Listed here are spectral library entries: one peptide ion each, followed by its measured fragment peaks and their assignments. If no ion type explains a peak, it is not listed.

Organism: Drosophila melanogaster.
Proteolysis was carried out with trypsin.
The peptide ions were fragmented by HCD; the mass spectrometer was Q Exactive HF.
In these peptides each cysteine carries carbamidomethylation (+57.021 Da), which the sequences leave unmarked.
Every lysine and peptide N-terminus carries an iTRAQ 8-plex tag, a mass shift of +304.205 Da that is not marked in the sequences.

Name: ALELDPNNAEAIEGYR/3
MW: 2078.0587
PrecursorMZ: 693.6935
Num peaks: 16
102.055 646 E immonium
112.087 140 R-NH3 immonium
136.075 832 Y immonium
158.092 170 y(1)-NH3
175.118 678 y(1)
326.144 207 int(PNN)
348.251 432 a(1)
376.245 999 b(1)
395.201 561 y(3)
489.329 433 b(2)
524.244 369 y(4)
618.368 533 b(3)
708.364 582 y(6)
837.408 421 y(7)
846.478 552 b(5)
908.439 162 y(8)
Assignment confidence: confident

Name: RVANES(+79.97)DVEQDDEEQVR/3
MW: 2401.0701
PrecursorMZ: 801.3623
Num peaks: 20
101.070 231 Q immonium
102.054 245 E immonium
175.117 736 y(1)
231.157 129 b(1)^2
274.184 144 y(2)
305.207 177 whole tag
437.751 122 b(5)^2
472.261 149 b(6)-H3PO4^2
529.774 999 b(7)-H3PO4^2
579.305 168 b(8)-H3PO4^2
643.825 135 b(9)-H3PO4^2
660.323 286 y(5)
768.693 104 parent-H3PO4^3
769.031 214 parent-H3PO4^3 M+1
775.348 294 y(6)
890.374 278 y(7)
1001.409 118 y(8)-NH3
1018.433 175 y(8)
1058.531 205 b(7)-H3PO4
1147.477 233 y(9)
Assignment confidence: confident

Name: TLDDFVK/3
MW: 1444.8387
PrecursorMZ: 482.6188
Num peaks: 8
305.208 222 whole tag
406.256 260 b(1)
451.313 999 y(1)
519.344 53 b(2)
550.383 189 y(2)
634.364 124 b(3)
749.392 661 b(4)
896.455 71 b(5)
Assignment confidence: confident

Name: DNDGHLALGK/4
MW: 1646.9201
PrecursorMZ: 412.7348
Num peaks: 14
110.071 999 H immonium
305.208 73 whole tag
308.171 17 int(GHL)
310.111 17 int(DGH)
379.204 17 int(GHLA)
420.236 123 b(1)
422.195 147 b(5)^2
451.315 134 y(1)
478.739 21 b(6)^2
508.334 137 y(2)
534.276 22 b(2)
649.300 80 b(3)
706.325 245 b(4)
843.389 29 b(5)
Assignment confidence: confident

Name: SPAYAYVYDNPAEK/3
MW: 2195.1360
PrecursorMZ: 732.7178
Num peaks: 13
136.075 999 Y immonium
305.208 147 whole tag
332.160 37 int(PAY)
392.241 190 b(1)
451.314 392 y(1)
560.332 123 b(3)
580.362 82 y(2)
651.395 50 y(3)
723.389 89 b(4)
748.445 134 y(4)
794.433 225 b(5)
957.492 105 b(6)
1056.548 22 b(7)
Assignment confidence: confident

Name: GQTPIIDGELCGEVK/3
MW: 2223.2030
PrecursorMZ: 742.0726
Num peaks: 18
101.071 93 Q immonium
102.055 322 E immonium
133.042 358 C(cam) immonium
305.208 251 whole tag
347.100 253 int(CGE)
362.228 74 b(1)
451.314 999 y(1)
462.293 97 a(2)
490.283 389 b(2)
550.382 435 y(2)
573.330 188 b(3)-H2O
591.336 487 b(3)
736.445 363 y(4)
773.480 91 a(5)
801.473 560 b(5)
896.472 86 y(5)
914.559 98 b(6)
1215.639 261 b(9)
Assignment confidence: confident